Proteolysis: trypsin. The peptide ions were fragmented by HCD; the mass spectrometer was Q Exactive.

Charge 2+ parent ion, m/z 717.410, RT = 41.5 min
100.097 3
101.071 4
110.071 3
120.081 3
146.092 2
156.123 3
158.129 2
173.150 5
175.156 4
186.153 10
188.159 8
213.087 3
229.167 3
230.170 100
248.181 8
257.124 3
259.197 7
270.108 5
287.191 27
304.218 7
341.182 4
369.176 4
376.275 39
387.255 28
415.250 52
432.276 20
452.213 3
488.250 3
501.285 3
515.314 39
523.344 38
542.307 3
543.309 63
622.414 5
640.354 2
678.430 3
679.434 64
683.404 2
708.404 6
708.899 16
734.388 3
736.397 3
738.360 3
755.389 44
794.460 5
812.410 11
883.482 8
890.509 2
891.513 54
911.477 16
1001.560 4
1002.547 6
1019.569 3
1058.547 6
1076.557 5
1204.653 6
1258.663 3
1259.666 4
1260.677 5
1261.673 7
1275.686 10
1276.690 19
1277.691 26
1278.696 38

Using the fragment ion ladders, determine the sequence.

The precursor at m/z 717.410 with charge 2+ has a neutral mass of 1432.805 Da.

y ladder as read from the C-terminus, with water plus a proton (19.018) as the base:
y1 376.275: +357.257 = K(+229.16)
y2 523.344: +147.069 = F
y3 622.414: +99.070 = V
y4 679.434: +57.020 = G
y5 794.460: +115.026 = D
y6 891.513: +97.053 = P
y7 1019.569: +128.056 = Q
Gap between the last y ion and the whole peptide (MH+): 414.24 = possibly A + N, or G + Q, after taking off the terminal +229.16

b ladder from the N-terminus, baseline proton = 1.007:
b1 287.191: +286.184 = G with the terminal +229.16
b2 415.250: +128.059 = Q
b3 543.309: +128.059 = Q
b5 755.389: +212.080 = possibly D + P
b6 812.410: +57.021 = G
b7 911.477: +99.067 = V
b8 1058.547: +147.070 = F
Difference between MH+ less water and the last b ion: 357.26 = K(+229.16)

The spectrum matches (+229.16)-GQQPDGVFK(+229.16), whose calculated mass is 1432.808 Da.

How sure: high, 99%
Annotation: imm. Q 101.071, imm. F 120.081, int(PD) 213.087, intact tag 230.170, int(QQ) 257.124, a(1) 259.197, int(PDG) 270.108, b(1) 287.191, int(PDGV) 369.176, y(1) 376.275, a(2) 387.255, b(2) 415.250, y(7)-H2O(2+) 501.285, a(3) 515.314, y(2) 523.344, b(3) 543.309, y(3) 622.414, y(4) 679.434, parent-H2O(2+) 708.404, parent-NH3(2+) 708.899, b(5)-NH3 738.360, b(5) 755.389, y(5) 794.460, b(6) 812.410, a(7) 883.482, y(6) 891.513, b(7) 911.477, y(7)-H2O 1001.560, y(7)-NH3 1002.547, y(7) 1019.569, b(8) 1058.547